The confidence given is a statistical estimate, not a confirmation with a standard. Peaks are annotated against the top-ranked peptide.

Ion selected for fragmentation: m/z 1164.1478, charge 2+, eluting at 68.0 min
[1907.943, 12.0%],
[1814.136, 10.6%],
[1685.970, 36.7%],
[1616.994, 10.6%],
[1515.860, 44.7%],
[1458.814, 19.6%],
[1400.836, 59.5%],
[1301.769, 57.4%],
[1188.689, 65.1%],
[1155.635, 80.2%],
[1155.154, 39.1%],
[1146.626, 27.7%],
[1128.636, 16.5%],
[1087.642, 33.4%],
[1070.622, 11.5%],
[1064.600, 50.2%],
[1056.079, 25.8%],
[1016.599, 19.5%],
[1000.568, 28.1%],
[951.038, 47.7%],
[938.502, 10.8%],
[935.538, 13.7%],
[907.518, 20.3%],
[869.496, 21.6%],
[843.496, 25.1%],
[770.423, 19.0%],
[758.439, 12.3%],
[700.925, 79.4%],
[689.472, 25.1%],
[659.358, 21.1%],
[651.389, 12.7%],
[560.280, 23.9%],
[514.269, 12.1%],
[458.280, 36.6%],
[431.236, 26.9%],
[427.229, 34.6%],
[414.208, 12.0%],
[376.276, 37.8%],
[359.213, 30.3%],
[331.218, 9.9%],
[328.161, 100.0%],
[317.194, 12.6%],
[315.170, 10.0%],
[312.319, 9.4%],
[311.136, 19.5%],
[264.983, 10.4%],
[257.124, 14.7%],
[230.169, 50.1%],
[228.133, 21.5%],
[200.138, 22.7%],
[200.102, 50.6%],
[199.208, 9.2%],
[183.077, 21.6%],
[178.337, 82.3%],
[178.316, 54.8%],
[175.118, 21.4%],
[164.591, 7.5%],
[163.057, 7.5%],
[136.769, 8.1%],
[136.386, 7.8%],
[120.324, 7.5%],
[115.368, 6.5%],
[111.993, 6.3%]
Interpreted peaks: y1 175.118 | b2-NH3 183.077 | b2 200.102 | QV-CO internal 200.138 | QV internal 228.133 | cleaved tag 230.169 | QQ internal 257.124 | b3-NH3 311.136 | y3 317.194 | b3 328.161 | y4-NH3 414.208 | b4 427.229 | y4 431.236 | b5 514.269 | y5 560.280 | y10++ 651.389 | y11++ 700.925 | y12++ 758.439 | y14++ 843.496 | y15++ 907.518 | y16++ 951.038 | y17++ 1000.568 | y7 1016.599 | y18-NH3++ 1056.079 | y18++ 1064.600 | y8-NH3 1070.622 | y8 1087.642 | y19++ 1128.636 | precursor-H2O++ 1155.154 | precursor-NH3++ 1155.635 | y9 1188.689 | y10 1301.769 | y11 1400.836 | y12 1515.860 | y14 1685.970
Match: AQQVSQGLDVLTAK[TMT6plex]VENAAR (prob. 0.99)
Modified residues: a TMT 6/10/11-plex tag on K14; Elemental formula: C96[13C]4H172N29[15N]O33; Calculated monoisotopic mass: 2326.2808 Da; Matched intensity: 69%; Source protein: Vinculin (VCL, P18206); Order not shown by the fragments: G7-L8, K14-V15

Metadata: The origin of the sample is Homo sapiens. Sample conditions: material: cultured cells. For digestion, trypsin was used. Fragment spectra were generated by HCD and measured on Orbitrap Fusion Lumos.